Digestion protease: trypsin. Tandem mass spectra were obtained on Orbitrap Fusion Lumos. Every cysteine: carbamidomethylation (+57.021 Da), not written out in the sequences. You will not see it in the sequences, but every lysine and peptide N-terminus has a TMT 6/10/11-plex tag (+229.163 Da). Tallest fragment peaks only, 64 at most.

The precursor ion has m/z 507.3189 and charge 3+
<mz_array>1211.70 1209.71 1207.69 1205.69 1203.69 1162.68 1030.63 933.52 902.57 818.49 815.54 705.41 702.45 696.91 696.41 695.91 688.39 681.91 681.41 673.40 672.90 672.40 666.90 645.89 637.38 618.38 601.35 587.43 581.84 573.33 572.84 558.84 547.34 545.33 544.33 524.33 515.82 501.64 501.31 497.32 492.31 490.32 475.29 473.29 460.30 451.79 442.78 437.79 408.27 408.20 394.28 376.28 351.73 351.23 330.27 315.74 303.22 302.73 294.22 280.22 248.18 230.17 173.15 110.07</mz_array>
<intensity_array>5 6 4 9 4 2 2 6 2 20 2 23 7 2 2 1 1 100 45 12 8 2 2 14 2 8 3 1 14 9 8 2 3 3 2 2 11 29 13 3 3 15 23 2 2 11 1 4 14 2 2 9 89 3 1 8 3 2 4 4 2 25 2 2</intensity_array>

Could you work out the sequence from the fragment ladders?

Charge 3+ and m/z 507.3189 put the neutral mass of the precursor at 1518.935 Da.

From the C-terminus, the y series, with water plus one proton (19.018) as its origin:
y1 376.28: +357.26 = K(+229.16)
y2 490.32: +114.04 = N
y3 618.38: +128.06 = Q
y4 705.41: +87.03 = S
y5 818.49: +113.08 = L/I
y6 933.52: +115.03 = D
Beyond the last y ion, up to the whole peptide (MH+): 586.42 = K(+229.16) with the terminal +229.16

For the b series, read from the N-terminus and start from a proton (1.007):
b1 587.43: +586.42 = K(+229.16) with the terminal +229.16
b2 702.45: +115.02 = D
b3 815.54: +113.09 = L/I
b4 902.57: +87.03 = S
b5 1030.63: +128.06 = Q
Delta (MH+ - H2O - last b): 471.30 = possibly K(+229.16) + N (order not shown)

The assignment is KDISQNK, and calculation gives its mass as 1518.934 Da. Note that the steps do not separate L from I.

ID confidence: near certain, 99%
Explained peaks: 351.73 b2^2; 501.64 parent-NH3^3; 230.17 intact tag; 705.41 y4; 818.49 y5; 490.32 y2; 408.27 b3^2; 501.31 parent-H2O^3; 515.82 b5^2; 451.79 b4^2; 376.28 y1; 618.38 y3; 572.84 b6^2; 702.45 b2; 933.52 y6; 294.22 b1^2; 601.35 y3-NH3; 473.29 y2-NH3; 902.57 b4; 815.54 b3; 1030.63 b5; 587.43 b1; 442.78 b4-H2O^2; 688.39 y4-NH3